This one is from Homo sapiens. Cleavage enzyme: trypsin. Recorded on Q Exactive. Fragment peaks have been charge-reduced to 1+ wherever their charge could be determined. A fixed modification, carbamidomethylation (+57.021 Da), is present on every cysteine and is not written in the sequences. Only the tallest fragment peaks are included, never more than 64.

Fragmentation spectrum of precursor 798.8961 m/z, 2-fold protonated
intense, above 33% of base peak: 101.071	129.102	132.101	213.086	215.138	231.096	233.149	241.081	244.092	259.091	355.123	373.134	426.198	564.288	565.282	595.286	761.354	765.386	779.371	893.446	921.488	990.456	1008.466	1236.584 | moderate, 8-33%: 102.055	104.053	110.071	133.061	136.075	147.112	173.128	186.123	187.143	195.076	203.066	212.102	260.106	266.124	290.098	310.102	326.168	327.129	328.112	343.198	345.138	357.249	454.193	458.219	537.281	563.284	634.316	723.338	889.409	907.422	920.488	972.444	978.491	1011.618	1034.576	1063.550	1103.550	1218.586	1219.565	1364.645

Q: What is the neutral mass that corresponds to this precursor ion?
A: With 1.00728 as the proton mass, (m/z − 1.00728) × 2 = 1595.778 Da.

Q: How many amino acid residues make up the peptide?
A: Residue count: 14.

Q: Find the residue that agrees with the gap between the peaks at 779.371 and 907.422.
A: With a residue mass of 128.059, glutamine (Q) matches the gap of 128.051.

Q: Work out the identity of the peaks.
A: 132.101 [y1], 233.149 [y2], 259.091 [b2], 373.134 [b3], 779.371 [b7], 907.422 [b8], 1008.466 [b9], 1236.584 [b11], 1364.645 [b12], 215.138 [y2-H2O], 343.198 [y3-H2O], 458.219 [y4-H2O], 241.081 [b2-H2O], 355.123 [b3-H2O], 454.193 [b4-H2O], 761.354 [b7-H2O], 889.409 [b8-H2O], 990.456 [b9-H2O], 1103.550 [b10-H2O], 1218.586 [b11-H2O], 1219.565 [b11-NH3], 102.055 [a1], 231.096 [a2], 345.138 [a3], 244.092 [int. EN], 266.124 [int. HQ], 101.071 [imm Q], 110.071 [imm H]

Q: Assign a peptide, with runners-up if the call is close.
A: EENVGLHQTLDQTL, probability 99%

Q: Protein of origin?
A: Tropomyosin alpha-4 chain (TPM4, P67936), residues 229 to 242.

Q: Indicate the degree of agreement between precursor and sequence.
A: Taking 798.8968 as the calculated m/z, the error equals -0.9 ppm.